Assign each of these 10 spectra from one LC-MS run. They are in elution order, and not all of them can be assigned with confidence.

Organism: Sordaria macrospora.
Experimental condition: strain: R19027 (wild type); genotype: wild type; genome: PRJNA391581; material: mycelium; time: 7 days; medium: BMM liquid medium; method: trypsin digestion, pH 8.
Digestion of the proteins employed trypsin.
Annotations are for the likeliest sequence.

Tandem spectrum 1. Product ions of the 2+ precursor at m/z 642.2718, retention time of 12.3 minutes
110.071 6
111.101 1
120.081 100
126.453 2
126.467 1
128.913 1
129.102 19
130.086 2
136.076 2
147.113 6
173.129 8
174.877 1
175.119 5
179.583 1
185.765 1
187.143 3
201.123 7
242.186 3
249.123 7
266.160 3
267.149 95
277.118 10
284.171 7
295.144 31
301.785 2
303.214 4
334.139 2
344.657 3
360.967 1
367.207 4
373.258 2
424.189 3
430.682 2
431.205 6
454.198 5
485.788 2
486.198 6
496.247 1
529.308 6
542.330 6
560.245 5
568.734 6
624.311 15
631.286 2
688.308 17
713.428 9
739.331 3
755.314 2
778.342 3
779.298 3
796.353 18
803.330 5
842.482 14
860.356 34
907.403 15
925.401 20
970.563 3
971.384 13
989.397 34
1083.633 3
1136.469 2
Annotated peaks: immonium H at 110.071, immonium F at 120.081, y1-H2O at 129.102, y1-NH3 at 130.086, y1 at 147.113, int. FE-CO at 249.123, y2-H2O at 266.160, a2 at 267.149, int. FE at 277.118, y2 at 284.171, b2 at 295.144, int. FEG at 334.139, y6^2 at 344.657, y3-CH4SO at 367.207, b3 at 424.189, y8^2 at 430.682, y3 at 431.205, y9-H2O^2 at 486.198, y4-CH4SO at 496.247, y4 at 560.245, y10^2 at 568.734, y6-CH4SO at 624.311, y5 at 631.286, y6 at 688.308, y7-CH4SO at 739.331, y8-CH4SO at 796.353, y7 at 803.330, y8 at 860.356, y9-CH4SO at 925.401, y9-H2O at 971.384, y9 at 989.397, y10 at 1136.469
Top hit: FFEGN[Deamidated]GAEM[Oxidation]HK
Certainty: 99%

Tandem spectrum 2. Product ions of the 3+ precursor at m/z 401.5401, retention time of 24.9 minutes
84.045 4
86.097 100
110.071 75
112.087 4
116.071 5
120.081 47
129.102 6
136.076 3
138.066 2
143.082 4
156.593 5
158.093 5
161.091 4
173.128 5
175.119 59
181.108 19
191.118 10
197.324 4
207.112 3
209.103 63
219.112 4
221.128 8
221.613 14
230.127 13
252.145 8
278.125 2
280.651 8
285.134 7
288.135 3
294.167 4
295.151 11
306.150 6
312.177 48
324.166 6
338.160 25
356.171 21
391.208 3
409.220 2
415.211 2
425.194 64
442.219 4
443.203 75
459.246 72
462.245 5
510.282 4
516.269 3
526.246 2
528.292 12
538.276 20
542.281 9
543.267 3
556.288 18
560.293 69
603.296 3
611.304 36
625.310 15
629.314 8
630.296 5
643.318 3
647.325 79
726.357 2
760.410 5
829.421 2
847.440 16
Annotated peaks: immonium L/I at 86.097, immonium H at 110.071, immonium R-NH3 at 112.087, immonium F at 120.081, y2^2 at 156.593, y1-NH3 at 158.093, y1 at 175.119, a2 at 181.108, int. AF-CO at 191.118, b2 at 209.103, int. AF at 219.112, y3-NH3^2 at 221.613, y3^2 at 230.127, y4^2 at 280.651, int. FH at 285.134, y2-H2O at 294.167, y2-NH3 at 295.151, y2 at 312.177, y5^2 at 324.166, b3-H2O at 338.160, b3 at 356.171, a4 at 415.211, b4-H2O at 425.194, y3-NH3 at 442.219, b4 at 443.203, y3 at 459.246, a5 at 528.292, b5-H2O at 538.276, y4-H2O at 542.281, y4-NH3 at 543.267, b5 at 556.288, y4 at 560.293, b6-H2O at 625.310, y5-H2O at 629.314, y5-NH3 at 630.296, b6 at 643.318, y5 at 647.325, b7-H2O at 726.357, y6 at 760.410, y7 at 847.440
Top hit: HAFSLSTFHR
Certainty: 99%

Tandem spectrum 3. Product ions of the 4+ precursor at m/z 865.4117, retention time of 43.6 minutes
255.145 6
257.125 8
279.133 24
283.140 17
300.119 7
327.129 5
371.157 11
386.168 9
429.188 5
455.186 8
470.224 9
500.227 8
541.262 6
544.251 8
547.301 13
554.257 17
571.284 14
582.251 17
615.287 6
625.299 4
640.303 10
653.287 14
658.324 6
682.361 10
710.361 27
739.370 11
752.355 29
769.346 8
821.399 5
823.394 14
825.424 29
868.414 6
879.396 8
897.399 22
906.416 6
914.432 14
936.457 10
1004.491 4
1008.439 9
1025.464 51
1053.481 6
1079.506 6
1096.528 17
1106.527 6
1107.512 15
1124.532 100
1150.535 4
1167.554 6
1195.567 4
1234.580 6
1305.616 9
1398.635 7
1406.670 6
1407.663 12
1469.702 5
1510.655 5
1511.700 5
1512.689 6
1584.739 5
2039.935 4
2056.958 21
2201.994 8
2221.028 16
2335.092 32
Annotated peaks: b3 at 257.125, y2 at 279.133, int. PGGA at 283.140, int. PSD at 300.119, int. PND at 327.129, int. APSD at 371.157, b4 at 386.168, int. HGAY at 429.188, int. PNDQ at 455.186, int. PSDAV at 470.224, int. PSDAVA at 541.262, y5 at 544.251, int. PIAHGA at 547.301, b6-NH3 at 554.257, b6 at 571.284, y6 at 615.287, b16^2 at 752.355, y8 at 825.424, y17-H2O^2 at 868.414, b9-H2O at 879.396, b9 at 897.399, y9-NH3 at 936.457, b10-NH3 at 1008.439, b10 at 1025.464, y21-H2O^2 at 1053.481, b11-H2O at 1106.527, b11-NH3 at 1107.512, b11 at 1124.532, y11 at 1195.567, b15 at 1406.670, y14 at 1512.689, y23-NH3 at 2221.028, y24 at 2335.092
Top hit: AGQEGKPNDQVPGGAPSDAVATESNQQPIAHGAYP
Certainty: 90%

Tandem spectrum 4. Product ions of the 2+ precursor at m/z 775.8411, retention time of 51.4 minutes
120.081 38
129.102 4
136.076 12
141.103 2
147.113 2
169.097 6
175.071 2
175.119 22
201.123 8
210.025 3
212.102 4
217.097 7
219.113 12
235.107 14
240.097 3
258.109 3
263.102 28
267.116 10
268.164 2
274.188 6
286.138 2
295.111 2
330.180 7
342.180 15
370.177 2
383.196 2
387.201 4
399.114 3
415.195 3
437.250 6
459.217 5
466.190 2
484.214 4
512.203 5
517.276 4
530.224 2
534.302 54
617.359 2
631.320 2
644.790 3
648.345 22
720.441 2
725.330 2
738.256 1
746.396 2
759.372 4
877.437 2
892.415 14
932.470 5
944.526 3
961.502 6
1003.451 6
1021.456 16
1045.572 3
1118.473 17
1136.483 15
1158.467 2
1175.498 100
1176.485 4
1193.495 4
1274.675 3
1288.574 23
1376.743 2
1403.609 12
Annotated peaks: none
Top hit: unassigned

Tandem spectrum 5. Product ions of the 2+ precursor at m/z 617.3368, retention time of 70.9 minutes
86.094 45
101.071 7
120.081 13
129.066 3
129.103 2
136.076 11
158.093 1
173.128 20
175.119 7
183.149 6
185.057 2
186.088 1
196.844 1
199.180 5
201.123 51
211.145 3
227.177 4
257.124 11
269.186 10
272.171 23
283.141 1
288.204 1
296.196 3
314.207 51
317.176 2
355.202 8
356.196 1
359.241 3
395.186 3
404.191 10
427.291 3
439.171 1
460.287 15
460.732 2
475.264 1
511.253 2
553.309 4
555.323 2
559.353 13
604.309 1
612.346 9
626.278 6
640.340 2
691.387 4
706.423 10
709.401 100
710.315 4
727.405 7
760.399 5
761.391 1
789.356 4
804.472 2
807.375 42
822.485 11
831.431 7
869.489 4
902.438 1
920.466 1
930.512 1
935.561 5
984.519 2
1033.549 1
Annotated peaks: immonium L/I at 86.094, y1-NH3 at 158.093, a2 at 173.128, y1 at 175.119, int. LP-CO at 183.149, int. LI-CO at 199.180, b2 at 201.123, int. LP at 211.145, int. LI at 227.177, y2 at 272.171, b3-H2O at 296.196, b3 at 314.207, y7-H3PO4^2 at 355.202, y7-H2O^2 at 395.186, y7^2 at 404.191, b4 at 427.291, y3 at 439.171, y8^2 at 460.732, y5-H3PO4 at 555.323, y6-H3PO4 at 612.346, y7-H3PO4 at 709.401, y7 at 807.375, y8-H3PO4 at 822.485, y8 at 920.466, y9-H3PO4 at 935.561, y9 at 1033.549
Top hit: SLILPGTIS[Phospho]PR
Certainty: 98%

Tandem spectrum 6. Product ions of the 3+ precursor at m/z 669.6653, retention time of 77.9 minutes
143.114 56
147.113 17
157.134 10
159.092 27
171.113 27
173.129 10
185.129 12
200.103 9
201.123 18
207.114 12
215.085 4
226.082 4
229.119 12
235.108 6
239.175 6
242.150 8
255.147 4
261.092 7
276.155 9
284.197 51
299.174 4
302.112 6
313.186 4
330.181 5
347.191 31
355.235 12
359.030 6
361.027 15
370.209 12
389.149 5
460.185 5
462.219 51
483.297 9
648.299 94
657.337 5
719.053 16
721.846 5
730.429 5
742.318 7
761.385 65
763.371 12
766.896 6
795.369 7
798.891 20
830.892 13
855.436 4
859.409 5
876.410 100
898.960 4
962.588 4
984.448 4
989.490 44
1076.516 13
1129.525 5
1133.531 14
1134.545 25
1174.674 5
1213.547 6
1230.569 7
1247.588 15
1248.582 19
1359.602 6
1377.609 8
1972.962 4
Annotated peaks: y1 at 147.113, int. IA-CO at 157.134, immonium W at 159.092, b2 at 171.113, int. SL-CO at 173.129, int. IA at 185.129, int. AGA at 200.103, int. SL at 201.123, int. LD at 229.119, int. IAG at 242.150, y2 at 276.155, b3 at 284.197, int. WD at 302.112, int. IAGA at 313.186, y3 at 347.191, b4 at 355.235, y4 at 462.219, b6 at 483.297, y5 at 648.299, y6 at 761.385, y7 at 876.410, y8 at 989.490, y9 at 1076.516, y11-NH3 at 1230.569, y11 at 1247.588, y11 isotope at 1248.582, y12-NH3 at 1359.602
Top hit: GIIAGAM[Oxidation]ENGSLDLWDAEK with an M+1 precursor
Certainty: 65%
Alternative assignments: GIIAGAM[Oxidation]EN[Deamidated]GSLDLWDAEK (prob. 25%)
A deamidated peptide is hard to tell from a heavier isotope of the unmodified one.

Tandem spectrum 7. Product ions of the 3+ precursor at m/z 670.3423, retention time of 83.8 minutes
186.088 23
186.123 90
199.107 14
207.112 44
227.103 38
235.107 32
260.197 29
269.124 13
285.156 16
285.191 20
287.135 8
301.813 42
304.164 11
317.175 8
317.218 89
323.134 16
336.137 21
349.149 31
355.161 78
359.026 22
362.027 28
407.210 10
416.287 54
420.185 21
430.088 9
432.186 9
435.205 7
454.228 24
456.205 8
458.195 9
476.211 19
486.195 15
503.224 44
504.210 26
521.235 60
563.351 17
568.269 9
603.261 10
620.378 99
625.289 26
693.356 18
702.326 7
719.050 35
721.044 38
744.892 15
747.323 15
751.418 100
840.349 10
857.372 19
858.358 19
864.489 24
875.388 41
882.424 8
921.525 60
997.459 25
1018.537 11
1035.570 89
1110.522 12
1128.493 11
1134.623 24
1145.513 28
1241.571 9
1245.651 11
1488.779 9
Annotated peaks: int. AN at 186.088, int. GK at 186.123, int. TP at 199.107, a2 at 207.112, int. PE at 227.103, b2 at 235.107, y2 at 260.197, int. NAT-H2O at 269.124, int. NGL at 285.156, int. VGK at 285.191, int. NAT at 287.135, int. GFV at 304.164, y3 at 317.218, int. MGF at 336.137, b3 at 349.149, int. PEQ at 355.161, y4 at 416.287, b4 at 420.185, int. MGFV at 435.205, int. PEQV at 454.228, int. TPEQ at 456.205, b5-H2O at 503.224, b5-NH3 at 504.210, b5 at 521.235, y5 at 563.351, int. PEQVN at 568.269, y6 at 620.378, int. PEQVNG at 625.289, y14^2 at 744.892, b7 at 747.323, y7 at 751.418, b8-H2O at 857.372, b8-NH3 at 858.358, y8 at 864.489, b8 at 875.388, y9 at 921.525, y10-NH3 at 1018.537, y10 at 1035.570, b11-NH3 at 1128.493, y11 at 1134.623, b11 at 1145.513, b12-NH3 at 1241.571, y12-NH3 at 1245.651, y14 at 1488.779
Top hit: YANATPEQVNGLMGFVGKL
Certainty: 99%

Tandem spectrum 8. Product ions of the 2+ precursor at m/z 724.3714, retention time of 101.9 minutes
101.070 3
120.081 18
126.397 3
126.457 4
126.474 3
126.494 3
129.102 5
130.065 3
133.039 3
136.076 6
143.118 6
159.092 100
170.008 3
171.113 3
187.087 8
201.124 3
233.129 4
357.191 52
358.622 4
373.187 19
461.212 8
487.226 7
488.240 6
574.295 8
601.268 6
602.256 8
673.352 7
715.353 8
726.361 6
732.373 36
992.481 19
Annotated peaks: immonium Q at 101.070, immonium F at 120.081, immonium Y at 136.076, a2 at 143.118, immonium W at 159.092, b2 at 171.113, b3 at 357.191, int. PFQ at 373.187, int. PFQN at 487.226, y4 at 488.240, int. PFQNN at 601.268, y6 at 732.373, y8 at 992.481
Top hit: GLWVPYPFQNNI
Certainty: 65%

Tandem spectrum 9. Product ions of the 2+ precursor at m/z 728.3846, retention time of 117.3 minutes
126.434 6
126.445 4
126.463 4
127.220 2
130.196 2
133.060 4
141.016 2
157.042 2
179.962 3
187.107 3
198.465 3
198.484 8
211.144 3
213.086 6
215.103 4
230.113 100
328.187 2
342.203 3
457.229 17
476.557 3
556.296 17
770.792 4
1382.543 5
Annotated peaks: y1 at 133.060, a2 at 187.107, int. IP at 211.144, y2-NH3 at 213.086, b2 at 215.103, y2 at 230.113, b3 at 328.187, int. VLE at 342.203, b4 at 457.229, b5 at 556.296
Top hit: DVLEVLDESLIPN
Certainty: 99%

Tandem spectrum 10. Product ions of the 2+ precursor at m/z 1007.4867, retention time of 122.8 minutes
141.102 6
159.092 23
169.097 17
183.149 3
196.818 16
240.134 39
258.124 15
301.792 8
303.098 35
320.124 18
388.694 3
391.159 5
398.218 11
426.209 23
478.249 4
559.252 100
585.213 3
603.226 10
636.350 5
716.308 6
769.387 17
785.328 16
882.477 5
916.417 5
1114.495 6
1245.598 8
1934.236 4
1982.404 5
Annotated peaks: int. PA-CO at 141.102, immonium W at 159.092, int. PA at 169.097, int. PAA at 240.134, int. AW at 258.124, y2 at 320.124, y3 at 391.159, y5 at 559.252, b6-H2O at 585.213, b6 at 603.226, int. PIPAAW at 636.350, b7 at 716.308, y7 at 769.387, b8-H2O at 785.328, y8 at 882.477, b9 at 916.417, b11-H2O at 1114.495
Top hit: DAETGELSLSELPIPAAWD
Certainty: 90%